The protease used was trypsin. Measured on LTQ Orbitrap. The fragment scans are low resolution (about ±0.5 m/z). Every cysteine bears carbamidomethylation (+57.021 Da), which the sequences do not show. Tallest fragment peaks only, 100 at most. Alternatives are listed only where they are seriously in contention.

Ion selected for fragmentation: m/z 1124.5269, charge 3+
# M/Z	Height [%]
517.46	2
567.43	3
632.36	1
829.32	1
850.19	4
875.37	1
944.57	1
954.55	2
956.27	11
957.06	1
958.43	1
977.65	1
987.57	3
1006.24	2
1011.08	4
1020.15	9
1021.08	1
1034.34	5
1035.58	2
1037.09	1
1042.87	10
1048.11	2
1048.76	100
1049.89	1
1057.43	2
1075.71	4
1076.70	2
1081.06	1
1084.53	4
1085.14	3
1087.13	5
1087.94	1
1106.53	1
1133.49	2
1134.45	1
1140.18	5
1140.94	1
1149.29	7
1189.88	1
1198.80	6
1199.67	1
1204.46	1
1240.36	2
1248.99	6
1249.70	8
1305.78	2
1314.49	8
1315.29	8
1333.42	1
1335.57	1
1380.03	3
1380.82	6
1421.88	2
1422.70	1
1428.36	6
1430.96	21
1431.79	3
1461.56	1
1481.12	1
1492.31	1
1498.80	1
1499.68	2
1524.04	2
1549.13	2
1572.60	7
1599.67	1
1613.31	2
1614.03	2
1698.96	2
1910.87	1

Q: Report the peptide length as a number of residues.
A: The peptide has 30 residues.

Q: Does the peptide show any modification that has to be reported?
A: No modification to report.

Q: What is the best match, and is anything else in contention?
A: IDPSVTMMTVEEKPDVTYSDVGGCKDQIEK (99%)

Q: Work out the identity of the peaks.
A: 1048.76 y28^3+, 1430.96 y25^2+, 956.27 y17^2+, 1042.87 y28-H2O^3+, 1020.15 y18^2+, 1314.49 y23^2+, 1572.60 y28^2+, 1149.29 y20^2+, 1428.36 b26^2+, 1087.13 y29^3+, 1140.18 y20-H2O^2+, 1075.71 b10, 850.19 y15^2+, 1084.53 y19^2+, 987.57 y26^3+, 1421.88 y25-H2O^2+, 517.46 y4, 1240.36 y22-H2O^2+, 1524.04 y27^2+, 1076.70 b10 isotope